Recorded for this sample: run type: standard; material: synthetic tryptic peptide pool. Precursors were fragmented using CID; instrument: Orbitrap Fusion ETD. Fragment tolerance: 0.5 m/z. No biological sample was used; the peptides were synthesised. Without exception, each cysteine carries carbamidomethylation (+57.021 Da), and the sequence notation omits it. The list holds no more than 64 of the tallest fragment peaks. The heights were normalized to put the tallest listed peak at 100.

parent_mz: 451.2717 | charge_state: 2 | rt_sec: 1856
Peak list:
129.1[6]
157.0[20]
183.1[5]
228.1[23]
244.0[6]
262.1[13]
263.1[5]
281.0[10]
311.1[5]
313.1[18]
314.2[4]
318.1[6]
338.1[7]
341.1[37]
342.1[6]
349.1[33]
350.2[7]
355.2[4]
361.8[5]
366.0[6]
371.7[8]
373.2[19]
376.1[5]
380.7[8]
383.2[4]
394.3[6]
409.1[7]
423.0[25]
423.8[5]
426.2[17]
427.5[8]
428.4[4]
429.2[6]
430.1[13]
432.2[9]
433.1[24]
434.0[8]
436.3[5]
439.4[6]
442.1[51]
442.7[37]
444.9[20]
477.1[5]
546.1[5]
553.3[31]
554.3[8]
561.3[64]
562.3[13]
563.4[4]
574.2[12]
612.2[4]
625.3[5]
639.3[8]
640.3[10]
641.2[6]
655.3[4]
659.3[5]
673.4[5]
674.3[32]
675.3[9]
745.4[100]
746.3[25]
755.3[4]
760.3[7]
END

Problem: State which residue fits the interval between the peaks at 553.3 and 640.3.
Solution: The observed gap, 87.0, agrees with the residue mass of serine (S), 87.0.

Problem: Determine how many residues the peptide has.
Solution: It contains 9 residues.

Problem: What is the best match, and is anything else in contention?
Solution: GVAILVSDK
Certainty: secure

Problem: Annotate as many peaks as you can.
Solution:
262.1	y2
349.1	y3
561.3	y5
281.0	y5^2
674.3	y6
745.4	y7
373.2	y7^2
423.0	y8^2
157.0	b2
228.1	b3
341.1	b4
553.3	b6
640.3	b7
755.3	b8
244.0	y2-H2O
430.1	y4-H2O
436.3	b5-H2O
313.1	a4
426.2	a5
442.1	precursor-H2O^2
350.2	y3 13C
554.3	b6 13C
562.3	y5 13C
675.3	y6 13C
746.3	y7 13C

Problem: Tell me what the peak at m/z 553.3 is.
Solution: The peak at m/z 553.3 belongs to b6, i.e. the first 6 residues (GVAILV), charge 1+.

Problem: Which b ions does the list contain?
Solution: b2, b3, b4, b6, b7 and b8.